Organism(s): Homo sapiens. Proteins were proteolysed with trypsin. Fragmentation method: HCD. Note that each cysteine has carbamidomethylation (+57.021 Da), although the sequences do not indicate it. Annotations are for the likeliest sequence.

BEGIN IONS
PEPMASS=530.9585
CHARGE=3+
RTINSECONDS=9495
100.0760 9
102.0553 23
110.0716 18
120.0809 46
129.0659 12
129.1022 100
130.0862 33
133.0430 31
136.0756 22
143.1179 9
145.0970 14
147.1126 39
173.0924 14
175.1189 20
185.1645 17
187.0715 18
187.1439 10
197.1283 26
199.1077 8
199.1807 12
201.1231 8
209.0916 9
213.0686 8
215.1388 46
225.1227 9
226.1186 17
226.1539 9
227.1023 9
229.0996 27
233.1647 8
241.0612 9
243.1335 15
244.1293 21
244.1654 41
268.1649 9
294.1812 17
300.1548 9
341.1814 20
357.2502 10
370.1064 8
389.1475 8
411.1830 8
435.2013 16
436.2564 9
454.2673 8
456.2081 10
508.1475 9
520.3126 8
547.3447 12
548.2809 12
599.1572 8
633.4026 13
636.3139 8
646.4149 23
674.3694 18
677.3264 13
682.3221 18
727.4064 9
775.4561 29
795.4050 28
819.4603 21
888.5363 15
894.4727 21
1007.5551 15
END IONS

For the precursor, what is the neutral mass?
The value is 1589.854 Da, the product of (m/z − 1.00728) and 3.

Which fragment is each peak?
102.0553,Imm-E
120.0809,Imm-F
129.1022,y1-18
130.0862,y1-17
133.0430,Imm-C(cam)
147.1126,y1
197.1283,y3(2+)
226.1186,b2-18
227.1023,b2-17
244.1293,b2
294.1812,y2
341.1814,b3
389.1475,internal CEV
454.2673,internal PN[Deamidated]KL
456.2081,b4
674.3694,y11(2+)
682.3221,y5
795.4050,y6
894.4727,y7
1007.5551,y8

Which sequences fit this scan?
KDPN[Deamidated]KLVLCEVFK
Match confidence: 0.99

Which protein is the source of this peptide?
Glutamine synthetase (GLUL, P15104), residues 91 to 103.